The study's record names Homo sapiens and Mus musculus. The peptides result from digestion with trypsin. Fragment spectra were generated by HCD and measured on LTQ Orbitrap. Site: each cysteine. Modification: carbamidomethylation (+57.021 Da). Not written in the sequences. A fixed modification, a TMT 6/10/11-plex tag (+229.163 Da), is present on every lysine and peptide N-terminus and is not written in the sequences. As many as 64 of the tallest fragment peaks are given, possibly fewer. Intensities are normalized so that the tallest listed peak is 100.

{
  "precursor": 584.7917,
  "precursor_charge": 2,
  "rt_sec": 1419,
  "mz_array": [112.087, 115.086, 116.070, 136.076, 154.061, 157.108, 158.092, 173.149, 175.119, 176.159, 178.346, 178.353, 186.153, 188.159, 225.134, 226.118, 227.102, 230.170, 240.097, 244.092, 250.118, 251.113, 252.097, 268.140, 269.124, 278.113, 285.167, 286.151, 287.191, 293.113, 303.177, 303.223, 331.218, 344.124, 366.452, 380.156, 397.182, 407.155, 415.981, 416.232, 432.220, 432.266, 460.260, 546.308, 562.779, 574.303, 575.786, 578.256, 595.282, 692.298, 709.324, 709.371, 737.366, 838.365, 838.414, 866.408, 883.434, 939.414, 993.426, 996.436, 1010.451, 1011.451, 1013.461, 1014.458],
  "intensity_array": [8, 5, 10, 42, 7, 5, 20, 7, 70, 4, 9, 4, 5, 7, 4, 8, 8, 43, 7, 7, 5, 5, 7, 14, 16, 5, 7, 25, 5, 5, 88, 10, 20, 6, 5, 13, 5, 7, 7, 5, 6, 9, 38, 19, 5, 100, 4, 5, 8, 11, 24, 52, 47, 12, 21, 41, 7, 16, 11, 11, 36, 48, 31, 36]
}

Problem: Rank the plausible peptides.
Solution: TENYEQR - almost certain

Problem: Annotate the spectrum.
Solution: 112.087 -> R-NH3 immonium | 136.076 -> Y immonium | 157.108 -> y1-H2O+ | 158.092 -> y1-NH3+ | 175.119 -> y1+ | 230.170 -> cleaved tag | 244.092 -> internal EN | 250.118 -> internal NY-CO | 278.113 -> internal NY | 285.167 -> y2-H2O+ | 286.151 -> y2-NH3+ | 293.113 -> internal YE | 303.177 -> y2+ | 303.223 -> a1+ | 331.218 -> b1+ | 407.155 -> internal ENY | 432.220 -> y3+ | 432.266 -> a2+ | 460.260 -> b2+ | 546.308 -> a3+ | 574.303 -> b3+ | 575.786 -> precursor-H2O++ | 578.256 -> y4-NH3+ | 595.282 -> y4+ | 692.298 -> y5-NH3+ | 709.324 -> y5+ | 709.371 -> a4+ | 737.366 -> b4+ | 838.365 -> y6+ | 838.414 -> a5+ | 866.408 -> b5+

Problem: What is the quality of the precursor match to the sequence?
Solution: Theoretical m/z = 584.7934, thus error = -3.0 ppm.

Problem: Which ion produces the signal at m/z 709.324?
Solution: m/z 709.324 is identified as y5+, representing the last 5 residues (NYEQR), charge 1+.

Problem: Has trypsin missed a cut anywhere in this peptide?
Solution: None were missed.

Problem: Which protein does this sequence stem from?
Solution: TRAF family member-associated NF-kappa-B activator (TANK, Q92844, Homo sapiens), residues 34 to 40; number of other genes with the same peptide: 1.